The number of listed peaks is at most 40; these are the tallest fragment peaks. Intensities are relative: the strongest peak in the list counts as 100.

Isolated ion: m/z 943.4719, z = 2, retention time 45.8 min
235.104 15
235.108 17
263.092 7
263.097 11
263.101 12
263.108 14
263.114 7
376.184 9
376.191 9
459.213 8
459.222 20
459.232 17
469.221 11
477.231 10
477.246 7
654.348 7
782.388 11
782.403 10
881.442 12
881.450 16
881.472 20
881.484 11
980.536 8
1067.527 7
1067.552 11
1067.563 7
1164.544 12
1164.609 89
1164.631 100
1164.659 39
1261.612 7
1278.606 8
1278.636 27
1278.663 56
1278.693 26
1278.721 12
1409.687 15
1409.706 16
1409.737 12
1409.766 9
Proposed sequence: DFITMNPSVVQRAFGGF
Probability: 0.99
Competing matches: nothing close
Modified residues: none
Elemental formula: C86H128N22O24S
Theoretical neutral mass: 1884.9193 Da
Precursor error: +5.3 ppm
Protein: CMP-N-acetylneuraminate-poly-alpha-2,8-sialyltransferase (ST8SIA4, Q92187)
Residues: 186-202
Neutral mass: 1884.929 Da
Assignments: y6+ 654.35; y7+ 782.39; y8+ 881.47; y9+ 980.54; y10+ 1067.56; y11+ 1164.61; y12+ 1278.66; y13+ 1409.71; b2+ 263.10; b3+ 376.18; b4+ 477.23; y12-NH3+ 1261.61; b4-H2O+ 459.22; a2+ 235.11

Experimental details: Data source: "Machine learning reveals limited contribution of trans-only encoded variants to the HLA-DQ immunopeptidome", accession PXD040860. Species of origin: Homo sapiens. Sample conditions: run type: fraction series; strain: IHW09013; material: HLA-homozygous B lymphoblastoid cells; medium: RPMI with 15% fetal bovine serum and sodium pyruvate; extract: HLA-DQ-bound peptides (SPVL3 antibody affinity eluate); fraction: RP-HPLC fraction 27. The workflow contained no protease digestion step. The mass spectrometer used for acquisition was TripleTOF 5600.